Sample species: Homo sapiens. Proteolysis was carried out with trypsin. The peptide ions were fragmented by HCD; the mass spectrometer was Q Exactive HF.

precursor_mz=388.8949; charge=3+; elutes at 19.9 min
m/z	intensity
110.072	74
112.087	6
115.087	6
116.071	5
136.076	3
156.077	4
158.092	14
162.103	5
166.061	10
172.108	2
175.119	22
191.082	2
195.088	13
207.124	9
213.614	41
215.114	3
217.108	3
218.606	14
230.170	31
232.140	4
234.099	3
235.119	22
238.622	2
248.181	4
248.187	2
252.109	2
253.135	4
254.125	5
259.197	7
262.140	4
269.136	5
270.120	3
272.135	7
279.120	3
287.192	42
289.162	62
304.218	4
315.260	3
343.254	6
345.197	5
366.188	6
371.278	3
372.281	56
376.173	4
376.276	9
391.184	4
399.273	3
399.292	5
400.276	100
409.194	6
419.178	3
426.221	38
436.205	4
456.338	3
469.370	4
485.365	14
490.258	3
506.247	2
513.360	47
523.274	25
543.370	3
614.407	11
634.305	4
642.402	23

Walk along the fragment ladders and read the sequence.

Since the precursor at m/z 388.8949 has charge 3+, its neutral mass is 1163.663 Da.

y series, reading in from the C-terminus, initial value water plus a proton (19.018):
y1 175.119: +156.101 = R
y2 232.140: +57.021 = G
y3 289.162: +57.022 = G
y4 426.221: +137.059 = H
y5 523.274: +97.053 = P
Mass difference, last y ion to MH+: 641.40 = a stretch of undetermined residues

With a proton (1.007) as the starting point, the b ladder from the N-terminus reads:
b1 287.192: +286.185 = G with the terminal +229.16
b2 400.276: +113.084 = L/I
b3 513.360: +113.084 = L/I
b4 642.402: +129.042 = E

Matched peptide: [TMT6plex]-GILEPHGGR. Calculated mass: 1163.661 Da. Note that the steps do not separate L from I.

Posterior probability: 99%
Peak labels: 110.072 (imm(H)), 112.087 (imm(R-NH3)), 158.092 (y1-NH3), 175.119 (y1), 195.088 (int. HG), 207.124 (int. PH-CO), 213.614 (y4++), 215.114 (y2-NH3), 230.170 (whole tag), 232.140 (y2), 235.119 (int. PH), 252.109 (int. HGG), 259.197 (a1), 262.140 (y5++), 272.135 (y3-NH3), 287.192 (b1), 289.162 (y3), 372.281 (a2), 400.276 (b2), 409.194 (y4-NH3), 426.221 (y4), 485.365 (a3), 506.247 (y5-NH3), 513.360 (b3), 523.274 (y5), 614.407 (a4), 634.305 (y6-H2O), 642.402 (b4)